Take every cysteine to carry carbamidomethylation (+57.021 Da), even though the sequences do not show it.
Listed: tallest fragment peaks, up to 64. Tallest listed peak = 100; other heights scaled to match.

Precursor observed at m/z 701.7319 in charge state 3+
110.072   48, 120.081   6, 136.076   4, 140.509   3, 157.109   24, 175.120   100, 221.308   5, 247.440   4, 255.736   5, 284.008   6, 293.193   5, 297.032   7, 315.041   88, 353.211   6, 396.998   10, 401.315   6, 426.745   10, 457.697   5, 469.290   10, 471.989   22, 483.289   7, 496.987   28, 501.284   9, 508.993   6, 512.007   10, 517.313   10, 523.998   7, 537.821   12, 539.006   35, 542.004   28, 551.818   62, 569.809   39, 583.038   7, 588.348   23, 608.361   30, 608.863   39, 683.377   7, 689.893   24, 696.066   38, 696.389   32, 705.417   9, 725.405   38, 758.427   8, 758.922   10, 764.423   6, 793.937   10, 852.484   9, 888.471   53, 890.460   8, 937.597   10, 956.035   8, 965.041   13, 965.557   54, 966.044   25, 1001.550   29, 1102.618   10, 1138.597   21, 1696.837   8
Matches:
1. RHGILQFLHIYHAVKDR (99%)
Monoisotopic mass: 2102.1650 Da
Explained intensity: 64%
Bonds covered: 9 of 16
Species: Homo sapiens
Neutral mass: 2102.174 Da
What each peak is: 175.120 [y1 +R] | 517.313 [y4 +VKD] | 588.348 [y5 +A] | 725.405 [y6 +H] | 888.471 [y7 +Y] | 1001.550 [y8 +I] | 501.284 [y8 2+] | 1138.597 [y9 +H] | 569.809 [y9 2+] | 705.417 [b6] | 353.211 [b6 2+] | 852.484 [b7 +F] | 426.745 [b7 2+] | 965.557 [b8 +L] | 483.289 [b8 2+] | 1102.618 [b9 +H] | 551.818 [b9 2+] | 608.361 [b10 2+ +I] | 689.893 [b11 2+ +Y] | 758.427 [b12 2+ +H] | 793.937 [b13 2+ +A] | 965.041 [b16 2+ +VKD] | 157.109 [y1-H2O] | 956.035 [b16-H2O 2+] | 696.066 [parent-NH3 3+] | 110.072 [imm. H] | 120.081 [imm. F] | 136.076 [imm. Y] | 608.863 [b10 2+ isotope]

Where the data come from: Organism: Homo sapiens. Protein digestion was performed with trypsin. The technique used to fragment the peptides was HCD.